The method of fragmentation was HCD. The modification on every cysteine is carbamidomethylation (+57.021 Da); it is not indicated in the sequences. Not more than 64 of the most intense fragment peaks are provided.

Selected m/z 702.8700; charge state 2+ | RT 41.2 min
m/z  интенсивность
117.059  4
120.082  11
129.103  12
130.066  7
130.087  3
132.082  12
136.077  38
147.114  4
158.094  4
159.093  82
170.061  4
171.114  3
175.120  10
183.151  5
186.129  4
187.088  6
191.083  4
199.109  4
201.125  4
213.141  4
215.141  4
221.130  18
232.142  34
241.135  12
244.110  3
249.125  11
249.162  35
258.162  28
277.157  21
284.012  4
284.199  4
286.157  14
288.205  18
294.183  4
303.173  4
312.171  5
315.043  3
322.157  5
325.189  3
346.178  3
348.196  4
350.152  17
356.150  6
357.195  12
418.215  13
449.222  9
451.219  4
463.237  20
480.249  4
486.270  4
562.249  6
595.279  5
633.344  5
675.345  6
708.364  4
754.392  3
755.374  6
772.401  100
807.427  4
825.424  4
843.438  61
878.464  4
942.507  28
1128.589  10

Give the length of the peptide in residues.
Peptide length = 12 residues.

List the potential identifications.
1. LYWVAPLNTDGR (confidence 99%)

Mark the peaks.
136.077,imm Y
158.094,y1-NH3
159.093,imm W
171.114,int(VA)
175.120,y1
232.142,y2
249.162,a2
258.162,int(WV-CO)
277.157,b2
286.157,int(WV)
322.157,int(YW-CO)
325.189,int(PLN)
350.152,int(YW)
357.195,int(WVA)
449.222,int(YWV)
463.237,b3
633.344,b5
675.345,y6
754.392,y7-H2O
755.374,y7-NH3
772.401,y7
825.424,y8-H2O
843.438,y8
942.507,y9
1128.589,y10

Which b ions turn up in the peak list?
b2, b3 and b5.

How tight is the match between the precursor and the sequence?
Compared with the calculated m/z (702.8672), the error amounts to +4.1 ppm.

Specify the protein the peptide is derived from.
Olfactomedin-4 (OLFM4, Q6UX06), residues 287 to 298.